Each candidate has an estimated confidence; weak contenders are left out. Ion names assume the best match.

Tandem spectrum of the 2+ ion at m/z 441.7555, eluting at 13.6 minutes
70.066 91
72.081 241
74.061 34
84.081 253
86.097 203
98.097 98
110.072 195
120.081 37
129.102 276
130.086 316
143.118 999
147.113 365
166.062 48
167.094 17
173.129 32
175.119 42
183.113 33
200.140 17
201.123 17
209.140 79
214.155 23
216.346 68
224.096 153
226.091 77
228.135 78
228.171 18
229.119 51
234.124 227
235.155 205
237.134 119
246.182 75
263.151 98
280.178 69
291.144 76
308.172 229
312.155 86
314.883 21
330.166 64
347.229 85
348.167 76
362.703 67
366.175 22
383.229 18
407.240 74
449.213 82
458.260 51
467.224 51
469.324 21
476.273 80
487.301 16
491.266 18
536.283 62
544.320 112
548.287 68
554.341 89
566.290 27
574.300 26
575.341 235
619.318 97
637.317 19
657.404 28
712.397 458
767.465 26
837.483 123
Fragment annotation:
147.11 → y1+
246.18 → y2+
347.23 → y3+
476.27 → y4+
575.34 → y5+
712.40 → y6+
308.17 → b2+
407.24 → b3+
536.28 → b4+
129.10 → y1-H2O+
130.09 → y1-NH3+
228.17 → y2-H2O+
458.26 → y4-H2O+
619.32 → b5-H2O+
143.12 → a1+
280.18 → a2+
173.13 → int TV-CO
183.11 → int TV-H2O
201.12 → int TV
209.14 → int HV-CO
229.12 → int VE
237.13 → int HV
312.16 → int VET-H2O
330.17 → int VET
348.17 → int HVE-H2O
366.18 → int HVE
467.22 → int HVET
72.08 → imm(V)
74.06 → imm(T)
84.08 → imm(K-NH3)
86.10 → imm(L/I)
110.07 → imm(H)
Candidate peptides:
1) [Carbamidomethyl]-LHVETVK 0.85
PTMs: carbamidomethylation on the N-terminus | Formula: C39H67N11O12 | Calculated monoisotopic mass: 881.4971 Da | Explained intensity: 70% | Backbone bonds with an ion: 6 of 6 | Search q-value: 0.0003 | Neutral mass: 881.496 Da

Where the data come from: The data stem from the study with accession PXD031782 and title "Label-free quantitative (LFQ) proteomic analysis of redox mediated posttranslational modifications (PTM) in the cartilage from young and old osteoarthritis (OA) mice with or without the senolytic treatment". Taxon: Mus musculus. The sample: strain: C57BL/6; material: knee joint cartilage; health: osteoarthritis (anterior cruciate ligament transection). Proteolysis: trypsin. Recorded on Q Exactive HF.